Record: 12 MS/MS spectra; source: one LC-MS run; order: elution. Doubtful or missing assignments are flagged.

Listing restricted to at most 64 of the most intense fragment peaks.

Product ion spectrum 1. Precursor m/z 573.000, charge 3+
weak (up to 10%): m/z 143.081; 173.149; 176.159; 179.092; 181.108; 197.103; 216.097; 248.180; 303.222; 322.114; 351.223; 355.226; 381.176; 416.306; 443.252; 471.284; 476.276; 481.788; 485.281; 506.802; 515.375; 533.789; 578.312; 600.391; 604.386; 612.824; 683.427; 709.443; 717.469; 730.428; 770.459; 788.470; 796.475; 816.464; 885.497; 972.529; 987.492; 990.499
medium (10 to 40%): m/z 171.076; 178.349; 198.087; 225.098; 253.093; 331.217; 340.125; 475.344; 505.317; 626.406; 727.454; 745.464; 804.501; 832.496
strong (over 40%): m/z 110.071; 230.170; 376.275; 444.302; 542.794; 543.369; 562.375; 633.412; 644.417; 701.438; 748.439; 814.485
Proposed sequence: [+229.1629]-TLVTTSHDASVK[+229.1629]
Probability correct: 99%
Observed mass: 1715.978 Da
Annotation:
y1: 376.275
y2: 475.344
y3: 562.375
y4: 633.412
y5: 748.439
y6: 885.497
y6^2: 443.252
y7: 972.529
b1: 331.217
b2: 444.302
b3: 543.369
b4: 644.417
b5: 745.464
b6: 832.496
b7^2: 485.281
b8^2: 542.794
b9^2: 578.312
y5-H2O: 730.428
b4-H2O: 626.406
b5-H2O: 727.454
b6-H2O: 814.485
b7-H2O^2: 476.276
b8-H2O^2: 533.789
b10-H2O^2: 612.824
a1: 303.222
a2: 416.306
a3: 515.375
a5: 717.469
a6: 804.501
internal SH-CO: 197.103
internal SH: 225.098
internal HD: 253.093
internal SHD-H2O: 322.114
internal SHD: 340.125
immonium H: 110.071
tag ion: 230.170

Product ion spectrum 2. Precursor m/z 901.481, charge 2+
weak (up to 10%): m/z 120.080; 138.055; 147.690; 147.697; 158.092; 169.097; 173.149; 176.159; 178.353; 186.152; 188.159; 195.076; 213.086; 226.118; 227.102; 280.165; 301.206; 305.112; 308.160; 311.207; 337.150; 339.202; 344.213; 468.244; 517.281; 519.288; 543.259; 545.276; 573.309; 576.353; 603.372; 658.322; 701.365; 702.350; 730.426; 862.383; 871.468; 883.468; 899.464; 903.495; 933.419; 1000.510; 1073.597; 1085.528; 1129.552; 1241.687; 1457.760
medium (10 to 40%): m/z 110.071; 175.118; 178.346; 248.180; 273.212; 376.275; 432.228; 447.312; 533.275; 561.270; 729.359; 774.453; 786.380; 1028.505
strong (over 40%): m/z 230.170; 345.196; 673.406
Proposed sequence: [+229.1629]-N[+0.9840]SEPAGLETPEAK[+229.1629]
Probability correct: 99%
Protein match: Bifunctional glutamate/proline--tRNA ligase (EPRS1, P07814)
Observed mass: 1800.947 Da
Annotation:
y1: 376.275
y2: 447.312
y3: 576.353
y4: 673.406
y5: 774.453
y6: 903.495
y8: 1073.597
y10: 1241.687
y12: 1457.760
b1: 345.196
b2: 432.228
b3: 561.270
b4: 658.322
b5: 729.359
b6: 786.380
b7: 899.464
b8: 1028.505
b9: 1129.552
b3-H2O: 543.259
a3: 533.275
a5: 701.365
a7: 871.468
a8: 1000.510
internal PA: 169.097
internal PAG: 226.118
internal EP: 227.102
internal PAGL: 339.202
internal PAGLE: 468.244
tag ion: 230.170

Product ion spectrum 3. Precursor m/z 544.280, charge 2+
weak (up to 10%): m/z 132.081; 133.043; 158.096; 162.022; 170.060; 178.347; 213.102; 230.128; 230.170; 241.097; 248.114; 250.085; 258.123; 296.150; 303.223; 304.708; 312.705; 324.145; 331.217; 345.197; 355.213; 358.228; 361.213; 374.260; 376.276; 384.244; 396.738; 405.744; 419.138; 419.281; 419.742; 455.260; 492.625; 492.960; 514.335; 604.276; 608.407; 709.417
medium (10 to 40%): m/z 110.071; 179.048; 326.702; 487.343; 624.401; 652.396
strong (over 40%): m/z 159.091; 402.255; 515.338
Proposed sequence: [+229.1629]-TALHWAC[+57.0215]
Probability correct: 90%
Also possible: [+229.1629]-TAIHWAC[+57.0215] 5%
I/L variants: identical fragment masses.
Observed mass: 1086.545 Da
Annotation (top candidate):
y1: 179.048
y2: 250.085
b1: 331.217
b2: 402.255
b3: 515.338
b4: 652.396
b4^2: 326.702
b5^2: 419.742
b6^2: 455.260
b2-H2O: 384.244
a1: 303.223
a2: 374.260
a3: 487.343
a4: 624.401
internal WA-CO: 230.128
internal WA: 258.123
internal HW-CO: 296.150
internal HW: 324.145
immonium H: 110.071
immonium C(cam): 133.043
immonium W: 159.091
tag ion: 230.170

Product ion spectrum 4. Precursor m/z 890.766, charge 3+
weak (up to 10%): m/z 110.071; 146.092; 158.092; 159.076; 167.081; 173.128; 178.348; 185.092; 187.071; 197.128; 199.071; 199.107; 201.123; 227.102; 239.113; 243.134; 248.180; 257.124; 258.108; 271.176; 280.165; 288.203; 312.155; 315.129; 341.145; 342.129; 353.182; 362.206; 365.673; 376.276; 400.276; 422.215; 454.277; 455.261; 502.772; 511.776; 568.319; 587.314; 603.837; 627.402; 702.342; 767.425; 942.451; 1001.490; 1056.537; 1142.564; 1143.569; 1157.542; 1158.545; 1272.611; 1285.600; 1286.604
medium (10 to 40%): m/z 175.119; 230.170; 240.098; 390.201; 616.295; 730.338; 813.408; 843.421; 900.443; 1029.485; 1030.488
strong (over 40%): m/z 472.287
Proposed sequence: [+229.1629]-C[+57.0215]PENLGEQQLESLEPEDPSLR at M+1
Probability correct: 98%
Protein match: Actin filament-associated protein 1-like 2 (AFAP1L2, Q8N4X5)
Observed mass: 2669.276 Da (M+1 peak)
Annotation:
y1: 175.119
y2: 288.203
y4: 472.287
y5: 587.314
y7: 813.408
y8: 942.451
y10: 1142.564
b1: 390.201
b3: 616.295
b4: 730.338
b5: 843.421
b6: 900.443
b7: 1029.485
b8: 1157.542
b9: 1285.600
y1-NH3: 158.092
y2-NH3: 271.176
y4-H2O: 454.277
y4-NH3: 455.261
a1: 362.206
a4: 702.342
a7: 1001.490
internal GE-CO: 159.076
internal PS-H2O: 167.081
internal SL-CO: 173.128
internal PS: 185.092
internal GE: 187.071
internal PE-CO: 199.107
internal SL: 201.123
internal PE: 227.102
internal EQ-H2O: 240.098
internal LE: 243.134
internal QQ: 257.124
internal EQ: 258.108
internal GEQ: 315.129
internal PEN: 341.145
internal PED: 342.129
tag ion: 230.170
b7 iso1: 1030.488
y10 iso1: 1143.569
b8 iso1: 1158.545
b9 iso1: 1286.604

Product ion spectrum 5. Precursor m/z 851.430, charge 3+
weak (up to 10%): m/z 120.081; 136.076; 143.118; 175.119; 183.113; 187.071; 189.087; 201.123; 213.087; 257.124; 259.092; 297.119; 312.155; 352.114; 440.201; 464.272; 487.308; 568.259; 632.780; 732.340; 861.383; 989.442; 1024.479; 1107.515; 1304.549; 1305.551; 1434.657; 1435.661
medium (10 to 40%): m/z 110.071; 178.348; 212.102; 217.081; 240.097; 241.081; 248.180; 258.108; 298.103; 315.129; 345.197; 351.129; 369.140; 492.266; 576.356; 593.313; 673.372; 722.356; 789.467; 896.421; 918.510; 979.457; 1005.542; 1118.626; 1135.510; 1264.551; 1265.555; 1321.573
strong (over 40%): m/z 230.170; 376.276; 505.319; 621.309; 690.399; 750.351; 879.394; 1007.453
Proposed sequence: [+229.1629]-DFEEEQQEGLLSEVNAEK[+229.1629]
Probability correct: 99%
Observed mass: 2551.268 Da
Annotation:
y1: 376.276
y2: 505.319
y3: 576.356
y4: 690.399
y5: 789.467
y6: 918.510
y7: 1005.542
y8: 1118.626
b1: 345.197
b2: 492.266
b3: 621.309
b4: 750.351
b5: 879.394
b6: 1007.453
b7: 1135.510
b8: 1264.551
b9: 1321.573
b10: 1434.657
y2-H2O: 487.308
y4-NH3: 673.372
b4-H2O: 732.340
b5-H2O: 861.383
b6-H2O: 989.442
b9-NH3: 1304.549
a2: 464.272
a3: 593.313
a4: 722.356
a6: 979.457
a7: 1107.515
internal LS-H2O: 183.113
internal EG: 187.071
internal SE-CO: 189.087
internal LS: 201.123
internal SE: 217.081
internal EQ-H2O: 240.097
internal EE-H2O: 241.081
internal QQ: 257.124
internal EQ: 258.108
internal EE: 259.092
internal QEG-H2O: 297.119
internal QEG: 315.129
immonium F: 120.081
tag ion: 230.170
b8 iso1: 1265.555
b9-NH3 iso1: 1305.551
b10 iso1: 1435.661

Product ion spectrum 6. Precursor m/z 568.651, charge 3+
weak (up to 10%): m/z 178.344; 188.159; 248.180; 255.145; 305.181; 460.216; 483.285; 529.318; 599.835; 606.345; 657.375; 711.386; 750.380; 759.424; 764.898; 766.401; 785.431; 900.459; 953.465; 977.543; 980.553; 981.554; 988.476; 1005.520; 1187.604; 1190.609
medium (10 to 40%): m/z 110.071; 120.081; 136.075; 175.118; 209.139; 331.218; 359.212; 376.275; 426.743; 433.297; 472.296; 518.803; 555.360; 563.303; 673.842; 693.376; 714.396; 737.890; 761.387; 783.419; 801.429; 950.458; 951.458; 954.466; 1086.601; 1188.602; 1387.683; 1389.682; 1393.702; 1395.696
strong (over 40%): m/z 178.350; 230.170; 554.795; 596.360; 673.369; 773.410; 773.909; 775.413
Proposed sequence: [+229.1629]-EFGPVVIDYGK[+229.1629] with a sodium ion in place of a proton (+21.982 Da); the site is not settled
Probability correct: 90%
Observed mass: 1702.931 Da
Annotation:
y1: 376.275
y2: 433.297
y3: 596.360
y9^2: 599.835
y10^2: 673.369
b1: 359.212
b3: 563.303
b5: 759.424
a1: 331.218
immonium F: 120.081
immonium Y: 136.075
tag ion: 230.170

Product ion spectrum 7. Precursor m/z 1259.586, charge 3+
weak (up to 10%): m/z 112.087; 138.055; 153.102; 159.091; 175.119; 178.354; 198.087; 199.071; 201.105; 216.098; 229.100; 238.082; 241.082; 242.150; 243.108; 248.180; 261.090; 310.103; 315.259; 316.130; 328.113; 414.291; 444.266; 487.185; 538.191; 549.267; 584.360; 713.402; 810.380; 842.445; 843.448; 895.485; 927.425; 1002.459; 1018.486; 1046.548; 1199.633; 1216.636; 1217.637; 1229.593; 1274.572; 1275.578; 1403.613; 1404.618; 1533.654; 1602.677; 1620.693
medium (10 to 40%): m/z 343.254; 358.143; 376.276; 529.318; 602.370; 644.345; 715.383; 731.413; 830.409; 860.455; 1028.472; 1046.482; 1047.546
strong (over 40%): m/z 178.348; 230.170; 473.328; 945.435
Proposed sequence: [+229.1629]-LADDADDTPMEESALQNTNNAN[+0.9840]GIWEEEPK[+229.1629]
Probability correct: 40%
Also possible: [+229.1629]-LADDADDTPMEESALQNTNN[+0.9840]ANGIWEEEPK[+229.1629] 15%; [+229.1629]-LADDADDTPMEESALQN[+0.9840]TNNANGIWEEEPK[+229.1629] 10%; [+229.1629]-LADDADDTPMEESALQNTN[+0.9840]NANGIWEEEPK[+229.1629] 10%
Observed mass: 3775.736 Da
Annotation (top candidate):
y1: 376.276
y2: 473.328
y3: 602.370
y4: 731.413
y5: 860.455
y8: 1216.636
b1: 343.254
b2: 414.291
b3: 529.318
b4: 644.345
b5: 715.383
b6: 830.409
b7: 945.435
b8: 1046.482
b10: 1274.572
b11: 1403.613
y3-H2O: 584.360
y4-H2O: 713.402
y5-H2O: 842.445
b7-H2O: 927.425
b8-H2O: 1028.472
a1: 315.259
a8: 1018.486
internal NT-H2O: 198.087
internal PM-CO: 201.105
internal NT: 216.098
internal PM: 229.100
internal LQ: 242.150
internal QN: 243.108
internal ME: 261.090
internal WE: 316.130
internal PME: 358.143
internal PMEE: 487.185
immonium W: 159.091
tag ion: 230.170
y5-H2O iso1: 843.448
y8 iso1: 1217.637
b10 iso1: 1275.578
b11 iso1: 1404.618

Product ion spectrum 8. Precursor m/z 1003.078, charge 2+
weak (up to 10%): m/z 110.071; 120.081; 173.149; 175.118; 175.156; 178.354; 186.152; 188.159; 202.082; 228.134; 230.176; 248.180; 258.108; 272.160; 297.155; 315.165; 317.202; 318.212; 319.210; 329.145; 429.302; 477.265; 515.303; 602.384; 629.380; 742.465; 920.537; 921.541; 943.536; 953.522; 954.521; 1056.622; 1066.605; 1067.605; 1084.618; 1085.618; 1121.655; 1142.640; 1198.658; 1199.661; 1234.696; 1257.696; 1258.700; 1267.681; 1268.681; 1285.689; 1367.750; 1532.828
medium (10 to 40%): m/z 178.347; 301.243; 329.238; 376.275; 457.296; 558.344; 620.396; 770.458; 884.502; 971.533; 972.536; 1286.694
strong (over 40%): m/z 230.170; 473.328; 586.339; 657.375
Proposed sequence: [+229.1629]-VQEAINSLGGSVFPK[+229.1629] at M+1
Probability correct: 99%
Observed mass: 2004.141 Da (M+1 peak)
Annotation:
y1: 376.275
y2: 473.328
y3: 620.396
y7: 920.537
y10: 1234.696
b1: 329.238
b2: 457.296
b3: 586.339
b4: 657.375
b5: 770.458
b6: 884.502
b7: 971.533
b8: 1084.618
b10: 1198.658
b11: 1285.689
y3-H2O: 602.384
b7-H2O: 953.522
b8-H2O: 1066.605
b11-H2O: 1267.681
a1: 301.243
a2: 429.302
a3: 558.344
a4: 629.380
a5: 742.465
a7: 943.536
a8: 1056.622
a11: 1257.696
internal NS: 202.082
internal IN: 228.134
internal QE: 258.108
internal INS-H2O: 297.155
internal INS: 315.165
internal QEA: 329.145
immonium F: 120.081
tag ion: 230.170
y7 iso1: 921.541
b7-H2O iso1: 954.521
b7 iso1: 972.536
b8-H2O iso1: 1067.605
b8 iso1: 1085.618
b10 iso1: 1199.661
a11 iso1: 1258.700
b11-H2O iso1: 1268.681
b11 iso1: 1286.694

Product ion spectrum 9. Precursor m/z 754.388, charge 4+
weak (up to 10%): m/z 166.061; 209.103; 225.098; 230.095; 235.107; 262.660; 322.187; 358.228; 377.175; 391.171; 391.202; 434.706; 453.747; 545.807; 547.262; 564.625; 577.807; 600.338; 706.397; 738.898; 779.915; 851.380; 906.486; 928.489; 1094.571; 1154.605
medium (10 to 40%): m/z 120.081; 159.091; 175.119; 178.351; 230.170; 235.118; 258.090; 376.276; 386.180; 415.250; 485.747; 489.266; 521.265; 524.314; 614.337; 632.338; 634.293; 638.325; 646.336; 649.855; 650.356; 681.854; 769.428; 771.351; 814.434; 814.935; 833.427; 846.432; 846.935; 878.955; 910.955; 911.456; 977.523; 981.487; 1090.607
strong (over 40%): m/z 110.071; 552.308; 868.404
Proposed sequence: [+229.1629]-M[+15.9949]EIVDHALHALTDEVIIPHSGWER at M+1
Probability correct: 99%
Observed mass: 3013.523 Da (M+1 peak)
Annotation:
y1: 175.119
y4: 547.262
y5: 634.293
y6: 771.351
y6^2: 386.180
y7: 868.404
y7^2: 434.706
y8: 981.487
y9: 1094.571
b5: 833.427
b6^2: 485.747
b7^2: 521.265
b8: 1154.605
b8^2: 577.807
b9^2: 646.336
b10^2: 681.854
b13^2: 846.432
b13^3: 564.625
b14^2: 910.955
y6-H2O^2: 377.175
y7-NH3: 851.380
b5-CH4SO: 769.428
b6-CH4SO: 906.486
b7-CH4SO: 977.523
b8-CH4SO: 1090.607
b12-H2O^2: 779.915
internal HA: 209.103
internal HS: 225.098
internal PH: 235.118
internal HAL: 322.187
immonium H: 110.071
immonium W: 159.091
tag ion: 230.170
b13^2 iso1: 846.935
b14^2 iso1: 911.456

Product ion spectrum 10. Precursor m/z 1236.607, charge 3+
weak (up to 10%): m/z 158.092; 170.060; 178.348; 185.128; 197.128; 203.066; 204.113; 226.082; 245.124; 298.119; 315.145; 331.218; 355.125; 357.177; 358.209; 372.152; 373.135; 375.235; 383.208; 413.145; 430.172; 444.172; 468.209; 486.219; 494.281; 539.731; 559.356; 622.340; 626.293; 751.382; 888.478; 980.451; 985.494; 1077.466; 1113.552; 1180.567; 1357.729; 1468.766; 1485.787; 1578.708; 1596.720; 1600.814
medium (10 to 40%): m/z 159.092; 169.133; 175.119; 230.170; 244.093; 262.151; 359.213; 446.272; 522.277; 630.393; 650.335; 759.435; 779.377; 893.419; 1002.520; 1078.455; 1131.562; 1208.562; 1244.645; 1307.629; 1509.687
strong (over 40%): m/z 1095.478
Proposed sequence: [+229.1629]-EYQENSDIVSDSPVWQDQILENEEAIALSR at M+1
Probability correct: 98%
Protein match: Rab proteins geranylgeranyltransferase component A 1 (CHM, P24386)
Observed mass: 3706.799 Da (M+1 peak)
Annotation:
y1: 175.119
y2: 262.151
y3: 375.235
y4: 446.272
y5: 559.356
y6: 630.393
y7: 759.435
y8: 888.478
y9: 1002.520
y10: 1131.562
y11: 1244.645
y12: 1357.729
y13: 1485.787
y14: 1600.814
b1: 359.213
b2: 522.277
b3: 650.335
b4: 779.377
b5: 893.419
b6: 980.451
b7: 1095.478
b8: 1208.562
b9: 1307.629
b11: 1509.687
b12: 1596.720
y1-NH3: 158.092
y2-NH3: 245.124
y3-NH3: 358.209
y9-NH3: 985.494
y10-H2O: 1113.552
y13-NH3: 1468.766
b7-H2O: 1077.466
b7-NH3: 1078.455
b12-H2O: 1578.708
a1: 331.218
a2: 494.281
a3: 622.340
a4: 751.382
a8: 1180.567
internal PV-CO: 169.133
internal AI: 185.128
internal PV: 197.128
internal SD: 203.066
internal EN-H2O: 226.082
internal EN: 244.093
internal WQ: 315.145
internal ENE-H2O: 355.125
internal DQI: 357.177
internal QEN: 372.152
internal ENE: 373.135
internal PVW: 383.208
internal WQD: 430.172
internal NEEA: 444.172
internal LENE: 486.219
internal PVWQD: 626.293
immonium W: 159.092
tag ion: 230.170

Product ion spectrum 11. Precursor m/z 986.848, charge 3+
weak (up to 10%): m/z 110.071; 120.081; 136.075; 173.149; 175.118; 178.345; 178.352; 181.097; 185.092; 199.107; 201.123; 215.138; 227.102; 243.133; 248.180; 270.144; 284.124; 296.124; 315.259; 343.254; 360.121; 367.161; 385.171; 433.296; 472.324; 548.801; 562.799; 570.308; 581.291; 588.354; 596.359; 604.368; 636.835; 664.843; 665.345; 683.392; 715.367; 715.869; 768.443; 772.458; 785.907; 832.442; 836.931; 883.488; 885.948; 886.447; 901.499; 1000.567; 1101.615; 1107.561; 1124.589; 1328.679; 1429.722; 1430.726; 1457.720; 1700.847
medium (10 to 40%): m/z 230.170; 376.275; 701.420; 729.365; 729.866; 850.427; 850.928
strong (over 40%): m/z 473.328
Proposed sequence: [+229.1629]-IREYFGEFGEIEAIELPM[+15.9949]DPK[+229.1629] at M+1
Probability correct: 90%
Also possible: [+229.1629]-IREYFGEFGEIEAIELP[+15.9949]MDPK[+229.1629] at M+1 5%
The peaks do not settle the modification site.
Protein match: Heterogeneous nuclear ribonucleoprotein A/B (HNRNPAB, Q99729)
Observed mass: 2957.522 Da (M+1 peak)
Annotation (top candidate):
y1: 376.275
y2: 473.328
y3: 588.354
y5: 832.442
b1: 343.254
b7: 1124.589
b7^2: 562.799
b9: 1328.679
b9^2: 664.843
b10: 1457.720
b10^2: 729.365
b11^2: 785.907
b12^2: 850.427
b13^2: 885.948
y5-CH4SO: 768.443
b7-NH3: 1107.561
a1: 315.259
a10: 1429.722
internal EI-CO: 215.138
internal EI: 243.133
internal PM[+15.9949]D: 360.121
immonium F: 120.081
immonium Y: 136.075
tag ion: 230.170
b9^2 iso1: 665.345
b10^2 iso1: 729.866
b12^2 iso1: 850.928
b13^2 iso1: 886.447
a10 iso1: 1430.726

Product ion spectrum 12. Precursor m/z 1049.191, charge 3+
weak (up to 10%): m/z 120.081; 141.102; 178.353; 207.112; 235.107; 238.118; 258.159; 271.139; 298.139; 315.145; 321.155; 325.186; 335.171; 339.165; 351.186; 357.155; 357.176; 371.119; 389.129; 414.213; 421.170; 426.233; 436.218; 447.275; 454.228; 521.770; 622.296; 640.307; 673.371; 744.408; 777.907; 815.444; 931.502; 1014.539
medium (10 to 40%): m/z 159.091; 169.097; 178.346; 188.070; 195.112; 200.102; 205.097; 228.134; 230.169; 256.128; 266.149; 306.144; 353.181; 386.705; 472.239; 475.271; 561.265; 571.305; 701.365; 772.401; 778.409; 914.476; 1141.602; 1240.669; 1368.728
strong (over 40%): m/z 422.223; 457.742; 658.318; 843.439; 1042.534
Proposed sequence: [+229.1629]-GSTPEAAAQVVQWVSFADSDIVPPASTW
Probability correct: 90%
Observed mass: 3144.551 Da
Annotation:
y1: 205.097
y2: 306.144
y5: 561.265
y6: 658.318
b3: 475.271
b5: 701.365
b6: 772.401
b7: 843.439
b8: 914.476
b9: 1042.534
b10: 1141.602
b11: 1240.669
b12: 1368.728
y6-H2O: 640.307
a3: 447.275
a5: 673.371
a6: 744.408
a7: 815.444
a9: 1014.539
internal PA-CO: 141.102
internal PA: 169.097
internal PP: 195.112
internal AQ: 200.102
internal SF-CO: 207.112
internal QV: 228.134
internal SF: 235.107
internal PAS-H2O: 238.118
internal PAS: 256.128
internal PPA: 266.149
internal AAQ: 271.139
internal PEA: 298.139
internal QW: 315.145
internal PPAS: 353.181
internal PAST: 357.176
internal ADSD: 389.129
internal VQW: 414.213
internal SFAD: 421.170
internal PPAST: 454.228
immonium F: 120.081
immonium W: 159.091
tag ion: 230.169

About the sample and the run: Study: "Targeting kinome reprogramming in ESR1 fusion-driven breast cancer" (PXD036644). The study's record names Homo sapiens and Mus musculus. Sample conditions: material: patient-derived xenograft tumor; clinical group: ER-positive breast cancer; fraction: 05. Protease: trypsin. Instrument and fragmentation method: LTQ Orbitrap, HCD.